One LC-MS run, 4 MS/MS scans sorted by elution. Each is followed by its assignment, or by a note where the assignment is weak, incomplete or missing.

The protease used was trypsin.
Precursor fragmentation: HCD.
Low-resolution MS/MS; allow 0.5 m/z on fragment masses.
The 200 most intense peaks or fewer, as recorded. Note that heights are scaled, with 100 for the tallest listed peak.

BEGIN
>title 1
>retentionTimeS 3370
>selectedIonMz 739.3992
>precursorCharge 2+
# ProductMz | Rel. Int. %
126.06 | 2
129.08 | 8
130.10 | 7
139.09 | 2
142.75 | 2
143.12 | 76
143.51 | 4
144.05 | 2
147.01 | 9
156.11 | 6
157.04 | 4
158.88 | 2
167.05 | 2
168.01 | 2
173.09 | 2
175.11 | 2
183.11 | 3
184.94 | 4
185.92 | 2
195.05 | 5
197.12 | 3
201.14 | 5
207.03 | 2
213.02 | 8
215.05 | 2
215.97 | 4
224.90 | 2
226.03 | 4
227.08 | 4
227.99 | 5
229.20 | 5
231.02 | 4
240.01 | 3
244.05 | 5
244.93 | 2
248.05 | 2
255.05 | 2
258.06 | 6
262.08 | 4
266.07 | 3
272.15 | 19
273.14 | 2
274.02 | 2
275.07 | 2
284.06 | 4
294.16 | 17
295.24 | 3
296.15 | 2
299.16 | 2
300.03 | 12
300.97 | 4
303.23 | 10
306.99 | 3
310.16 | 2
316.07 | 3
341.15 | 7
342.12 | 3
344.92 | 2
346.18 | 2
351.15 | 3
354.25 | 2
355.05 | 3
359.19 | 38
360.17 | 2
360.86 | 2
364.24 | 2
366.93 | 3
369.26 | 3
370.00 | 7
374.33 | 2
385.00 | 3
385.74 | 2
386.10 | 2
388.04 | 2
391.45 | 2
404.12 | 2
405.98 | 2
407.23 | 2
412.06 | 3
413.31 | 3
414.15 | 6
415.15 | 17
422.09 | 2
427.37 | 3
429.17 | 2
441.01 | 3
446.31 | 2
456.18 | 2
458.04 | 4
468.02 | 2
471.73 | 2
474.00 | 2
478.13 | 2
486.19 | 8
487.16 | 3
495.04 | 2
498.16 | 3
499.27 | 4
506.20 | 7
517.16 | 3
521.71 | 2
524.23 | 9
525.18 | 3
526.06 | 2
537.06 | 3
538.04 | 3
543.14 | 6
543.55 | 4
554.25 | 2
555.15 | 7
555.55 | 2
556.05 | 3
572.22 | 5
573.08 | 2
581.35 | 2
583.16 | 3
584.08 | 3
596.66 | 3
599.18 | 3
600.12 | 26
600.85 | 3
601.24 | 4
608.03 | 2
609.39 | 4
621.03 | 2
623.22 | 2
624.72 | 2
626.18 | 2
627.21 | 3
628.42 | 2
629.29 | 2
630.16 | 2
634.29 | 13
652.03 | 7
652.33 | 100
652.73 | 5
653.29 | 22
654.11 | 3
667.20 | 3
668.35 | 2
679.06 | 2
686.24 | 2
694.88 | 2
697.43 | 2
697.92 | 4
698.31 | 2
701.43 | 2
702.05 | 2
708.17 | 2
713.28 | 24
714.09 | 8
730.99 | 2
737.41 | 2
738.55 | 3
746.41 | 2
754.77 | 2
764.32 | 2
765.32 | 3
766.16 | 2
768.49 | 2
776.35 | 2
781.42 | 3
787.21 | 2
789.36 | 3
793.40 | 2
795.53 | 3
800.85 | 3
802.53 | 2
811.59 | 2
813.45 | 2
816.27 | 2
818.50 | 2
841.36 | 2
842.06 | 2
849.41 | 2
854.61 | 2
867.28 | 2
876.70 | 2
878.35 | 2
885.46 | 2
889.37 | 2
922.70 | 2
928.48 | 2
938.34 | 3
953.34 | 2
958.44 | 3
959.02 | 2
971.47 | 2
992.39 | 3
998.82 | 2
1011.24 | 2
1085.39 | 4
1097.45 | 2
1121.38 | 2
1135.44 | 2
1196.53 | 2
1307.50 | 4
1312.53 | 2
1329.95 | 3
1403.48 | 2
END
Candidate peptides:
1. [Carbamidomethyl]-IEDANLIPPVPDK (0.45)
2. [Carbamidomethyl]-LEDANLIPPVPDK (0.45)
The sequence fits with Ile and with Leu.
Ions assigned under the best match: y1-H2O = 129.08 | a1 = 143.12 | y1 = 147.01 | y2-H2O = 244.05 | y2 = 262.08 | a2 = 272.15 | b2 = 300.03 | y3-H2O = 341.15 | y3 = 359.19 | y3 M+1 = 360.17 | b3 = 415.15 | b4 = 486.19 | b4 M+1 = 487.16 | y5 = 555.15 | a5 = 572.22 | b5-NH3 = 583.16 | b5 = 600.12 | y6-H2O = 634.29 | y6 = 652.33 | b6 = 713.28 | b6 M+1 = 714.09 | y7 = 765.32

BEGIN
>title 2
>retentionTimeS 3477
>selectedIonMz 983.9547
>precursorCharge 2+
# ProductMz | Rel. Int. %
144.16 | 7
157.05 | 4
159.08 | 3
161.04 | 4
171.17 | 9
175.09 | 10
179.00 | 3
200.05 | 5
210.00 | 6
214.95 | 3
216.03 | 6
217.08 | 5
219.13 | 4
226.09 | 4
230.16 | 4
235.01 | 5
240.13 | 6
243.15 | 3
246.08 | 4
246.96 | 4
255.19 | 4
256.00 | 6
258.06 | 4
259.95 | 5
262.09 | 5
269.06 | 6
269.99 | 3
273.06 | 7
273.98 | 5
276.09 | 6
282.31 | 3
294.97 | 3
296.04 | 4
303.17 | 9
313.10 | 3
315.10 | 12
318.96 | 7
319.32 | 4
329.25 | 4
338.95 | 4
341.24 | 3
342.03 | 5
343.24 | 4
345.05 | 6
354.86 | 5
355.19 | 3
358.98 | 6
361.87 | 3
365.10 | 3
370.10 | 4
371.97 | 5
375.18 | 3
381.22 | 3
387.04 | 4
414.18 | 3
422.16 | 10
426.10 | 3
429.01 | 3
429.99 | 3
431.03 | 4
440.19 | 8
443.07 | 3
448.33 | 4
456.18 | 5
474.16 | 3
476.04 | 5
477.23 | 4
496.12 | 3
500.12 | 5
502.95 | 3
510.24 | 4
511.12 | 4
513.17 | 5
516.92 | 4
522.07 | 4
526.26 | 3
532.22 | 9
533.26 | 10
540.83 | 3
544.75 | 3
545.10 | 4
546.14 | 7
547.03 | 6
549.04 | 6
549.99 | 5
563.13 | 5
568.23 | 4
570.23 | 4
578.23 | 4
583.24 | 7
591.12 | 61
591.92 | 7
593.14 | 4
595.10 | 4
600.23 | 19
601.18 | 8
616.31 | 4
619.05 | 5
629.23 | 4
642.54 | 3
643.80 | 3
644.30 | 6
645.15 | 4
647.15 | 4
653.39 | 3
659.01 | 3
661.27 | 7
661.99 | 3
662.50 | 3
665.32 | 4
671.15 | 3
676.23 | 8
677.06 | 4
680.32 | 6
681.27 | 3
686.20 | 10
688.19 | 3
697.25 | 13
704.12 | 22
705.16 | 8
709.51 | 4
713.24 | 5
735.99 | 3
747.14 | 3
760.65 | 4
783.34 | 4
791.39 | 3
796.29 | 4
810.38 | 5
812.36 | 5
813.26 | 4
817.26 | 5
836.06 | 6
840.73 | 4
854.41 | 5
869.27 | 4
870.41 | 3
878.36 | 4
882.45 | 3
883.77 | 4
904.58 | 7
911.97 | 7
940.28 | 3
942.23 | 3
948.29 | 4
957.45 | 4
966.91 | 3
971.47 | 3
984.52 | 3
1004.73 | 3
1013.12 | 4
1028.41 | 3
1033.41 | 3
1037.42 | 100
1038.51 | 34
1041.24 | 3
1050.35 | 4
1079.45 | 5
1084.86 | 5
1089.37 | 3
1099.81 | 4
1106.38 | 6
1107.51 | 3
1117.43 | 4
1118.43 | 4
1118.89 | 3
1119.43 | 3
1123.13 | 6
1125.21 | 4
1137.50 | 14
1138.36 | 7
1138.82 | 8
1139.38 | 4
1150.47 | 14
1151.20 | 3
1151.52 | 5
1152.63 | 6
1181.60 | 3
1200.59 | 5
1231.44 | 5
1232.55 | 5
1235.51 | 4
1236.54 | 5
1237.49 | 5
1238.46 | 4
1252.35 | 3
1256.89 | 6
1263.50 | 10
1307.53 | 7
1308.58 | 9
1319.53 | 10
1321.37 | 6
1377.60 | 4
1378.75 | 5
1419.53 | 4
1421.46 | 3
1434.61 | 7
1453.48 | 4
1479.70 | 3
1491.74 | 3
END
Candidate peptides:
1. [Carbamidomethyl]-C[Carbamidomethyl]EEDLLLPQPDC[Carbamidomethyl]PAPR (0.60)
2. C[Carbamidomethyl]EE[Carbamidomethyl]DLLLPQPDC[Carbamidomethyl]PAPR (0.05)
These differ only in where the modification sits.
Ions assigned under the best match: y1-H2O = 157.05 | y1 = 175.09 | y4-H2O = 422.16 | y4 = 440.19 | b3 = 476.04 | a4 = 563.13 | y5-NH3 = 583.24 | b4 = 591.12 | b4 M+1 = 591.92 | y5 = 600.23 | y5 M+1 = 601.18 | a5 = 676.23 | b5-H2O = 686.20 | y6-H2O = 697.25 | b5 = 704.12 | b5 M+1 = 705.16 | y7 = 812.36 | b6 = 817.26 | y9 = 1037.42 | y9 M+1 = 1038.51 | b9-H2O = 1137.50 | y10 = 1150.47 | b10-NH3 = 1235.51 | y11 = 1263.50 | y13 = 1491.74

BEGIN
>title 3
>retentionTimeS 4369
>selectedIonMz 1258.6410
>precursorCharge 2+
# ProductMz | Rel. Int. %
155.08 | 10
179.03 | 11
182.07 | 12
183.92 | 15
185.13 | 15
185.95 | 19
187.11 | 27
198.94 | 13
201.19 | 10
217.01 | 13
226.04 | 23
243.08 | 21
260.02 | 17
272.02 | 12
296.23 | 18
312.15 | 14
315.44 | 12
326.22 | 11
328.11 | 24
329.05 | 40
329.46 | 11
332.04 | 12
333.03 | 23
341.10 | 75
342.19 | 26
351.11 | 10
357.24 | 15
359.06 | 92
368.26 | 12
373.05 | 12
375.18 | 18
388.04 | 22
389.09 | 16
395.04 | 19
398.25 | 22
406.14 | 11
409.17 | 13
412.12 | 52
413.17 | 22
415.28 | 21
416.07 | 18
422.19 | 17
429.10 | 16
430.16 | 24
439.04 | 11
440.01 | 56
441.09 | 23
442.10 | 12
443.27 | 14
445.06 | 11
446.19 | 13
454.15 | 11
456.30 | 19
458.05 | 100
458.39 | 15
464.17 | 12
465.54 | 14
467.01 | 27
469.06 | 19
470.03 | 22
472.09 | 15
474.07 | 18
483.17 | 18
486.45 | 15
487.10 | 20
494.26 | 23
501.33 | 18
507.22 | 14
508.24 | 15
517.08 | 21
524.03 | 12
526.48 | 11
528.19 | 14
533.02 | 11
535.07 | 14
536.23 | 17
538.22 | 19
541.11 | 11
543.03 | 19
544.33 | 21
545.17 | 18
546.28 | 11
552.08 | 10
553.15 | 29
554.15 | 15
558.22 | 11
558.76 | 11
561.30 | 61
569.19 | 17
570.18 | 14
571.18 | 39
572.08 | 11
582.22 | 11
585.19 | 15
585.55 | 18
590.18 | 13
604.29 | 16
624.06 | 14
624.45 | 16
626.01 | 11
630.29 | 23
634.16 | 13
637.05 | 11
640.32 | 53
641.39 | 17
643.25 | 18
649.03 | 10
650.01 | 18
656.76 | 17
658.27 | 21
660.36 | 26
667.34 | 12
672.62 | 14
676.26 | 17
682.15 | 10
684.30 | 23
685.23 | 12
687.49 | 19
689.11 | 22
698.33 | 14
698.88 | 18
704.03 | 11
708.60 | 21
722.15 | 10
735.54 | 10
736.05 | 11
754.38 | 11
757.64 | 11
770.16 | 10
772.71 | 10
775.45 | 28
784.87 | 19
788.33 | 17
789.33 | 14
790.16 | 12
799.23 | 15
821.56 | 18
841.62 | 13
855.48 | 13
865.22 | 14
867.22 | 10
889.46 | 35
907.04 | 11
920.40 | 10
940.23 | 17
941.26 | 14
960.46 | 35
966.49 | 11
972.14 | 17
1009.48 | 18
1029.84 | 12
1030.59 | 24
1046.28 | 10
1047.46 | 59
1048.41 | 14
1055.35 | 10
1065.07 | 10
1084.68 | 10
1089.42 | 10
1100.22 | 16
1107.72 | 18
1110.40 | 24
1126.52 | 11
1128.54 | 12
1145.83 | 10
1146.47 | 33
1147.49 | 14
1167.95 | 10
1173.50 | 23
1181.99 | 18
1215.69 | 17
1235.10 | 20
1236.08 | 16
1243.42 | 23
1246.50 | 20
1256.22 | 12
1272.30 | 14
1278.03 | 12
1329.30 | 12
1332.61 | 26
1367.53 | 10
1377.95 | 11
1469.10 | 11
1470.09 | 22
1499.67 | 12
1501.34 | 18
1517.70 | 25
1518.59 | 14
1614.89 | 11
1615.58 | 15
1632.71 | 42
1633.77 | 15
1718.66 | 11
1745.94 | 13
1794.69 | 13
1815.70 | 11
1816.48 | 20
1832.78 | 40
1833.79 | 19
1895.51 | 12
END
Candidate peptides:
1. ENDVIISIN[Deamidated]GQSVVSANDVSDVIK (0.95)
Ions assigned: b2-H2O = 226.04 | y2-NH3 = 243.08 | y2 = 260.02 | b3-H2O or y3-H2O = 341.10 | b3 = 359.06 | a4 = 430.16 | b4-H2O = 440.01 | b4 = 458.05 | b5-H2O = 553.15 | y5 = 561.30 | b5 = 571.18 | b5 M+1 = 572.08 | y6-NH3 = 643.25 | y6 = 660.36 | b6 = 684.30 | b6 M+1 = 685.23 | b7-NH3 = 754.38 | y7 = 775.45 | y8 = 889.46 | y9 = 960.46 | y10 = 1047.46 | y10 M+1 = 1048.41 | y11 = 1146.47 | y11 M+1 = 1147.49 | y13 = 1332.61 | y15-H2O = 1499.67 | y15 = 1517.70 | y15 M+1 = 1518.59 | y16 = 1632.71 | y16 M+1 = 1633.77 | y18 = 1832.78 | y18 M+1 = 1833.79

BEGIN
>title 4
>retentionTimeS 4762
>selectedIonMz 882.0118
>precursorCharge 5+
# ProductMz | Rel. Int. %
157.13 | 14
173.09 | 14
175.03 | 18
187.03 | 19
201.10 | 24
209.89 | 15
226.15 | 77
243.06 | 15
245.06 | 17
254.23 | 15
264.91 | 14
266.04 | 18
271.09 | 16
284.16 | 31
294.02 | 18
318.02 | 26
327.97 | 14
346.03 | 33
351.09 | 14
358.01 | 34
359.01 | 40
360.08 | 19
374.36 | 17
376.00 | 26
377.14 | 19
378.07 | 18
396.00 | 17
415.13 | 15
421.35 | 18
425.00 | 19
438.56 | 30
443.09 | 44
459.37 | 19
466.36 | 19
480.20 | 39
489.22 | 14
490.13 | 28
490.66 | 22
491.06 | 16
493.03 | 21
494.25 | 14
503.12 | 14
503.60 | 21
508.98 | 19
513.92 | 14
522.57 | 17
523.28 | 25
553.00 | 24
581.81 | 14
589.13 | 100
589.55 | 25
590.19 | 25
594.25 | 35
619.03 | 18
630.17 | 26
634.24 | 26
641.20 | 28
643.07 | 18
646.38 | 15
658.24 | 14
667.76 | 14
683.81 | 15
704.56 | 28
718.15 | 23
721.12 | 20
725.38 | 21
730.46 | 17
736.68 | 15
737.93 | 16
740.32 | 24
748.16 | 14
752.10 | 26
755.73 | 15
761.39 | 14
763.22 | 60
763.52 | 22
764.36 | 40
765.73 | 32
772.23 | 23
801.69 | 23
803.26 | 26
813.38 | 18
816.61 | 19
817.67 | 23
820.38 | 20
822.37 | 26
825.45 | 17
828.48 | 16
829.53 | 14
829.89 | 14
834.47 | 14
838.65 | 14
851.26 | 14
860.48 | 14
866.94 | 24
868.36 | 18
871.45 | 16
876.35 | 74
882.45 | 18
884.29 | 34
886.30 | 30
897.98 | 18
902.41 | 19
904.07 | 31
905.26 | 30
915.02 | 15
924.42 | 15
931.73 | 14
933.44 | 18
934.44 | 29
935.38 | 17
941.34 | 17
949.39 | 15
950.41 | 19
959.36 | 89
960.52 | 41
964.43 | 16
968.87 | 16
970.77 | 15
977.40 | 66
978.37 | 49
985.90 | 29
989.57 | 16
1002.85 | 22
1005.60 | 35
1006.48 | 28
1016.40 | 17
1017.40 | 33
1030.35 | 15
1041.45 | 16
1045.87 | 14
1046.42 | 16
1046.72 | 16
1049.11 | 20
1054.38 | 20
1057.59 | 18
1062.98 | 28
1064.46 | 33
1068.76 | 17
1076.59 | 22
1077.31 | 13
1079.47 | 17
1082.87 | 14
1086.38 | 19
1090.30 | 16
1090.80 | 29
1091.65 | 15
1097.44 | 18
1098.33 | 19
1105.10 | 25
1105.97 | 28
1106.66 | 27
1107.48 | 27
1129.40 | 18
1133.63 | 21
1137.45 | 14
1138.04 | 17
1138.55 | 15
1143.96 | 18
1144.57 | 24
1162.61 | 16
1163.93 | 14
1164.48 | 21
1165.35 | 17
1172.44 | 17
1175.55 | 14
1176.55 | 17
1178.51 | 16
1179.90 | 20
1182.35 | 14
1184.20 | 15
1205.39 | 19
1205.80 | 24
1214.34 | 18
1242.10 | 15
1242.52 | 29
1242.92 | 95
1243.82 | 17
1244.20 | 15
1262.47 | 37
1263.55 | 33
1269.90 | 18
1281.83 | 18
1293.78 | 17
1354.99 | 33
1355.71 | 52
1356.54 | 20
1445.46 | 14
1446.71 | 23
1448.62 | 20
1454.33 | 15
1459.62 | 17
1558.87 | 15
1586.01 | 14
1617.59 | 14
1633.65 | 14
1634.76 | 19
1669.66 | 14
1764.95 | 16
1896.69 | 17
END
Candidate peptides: unknown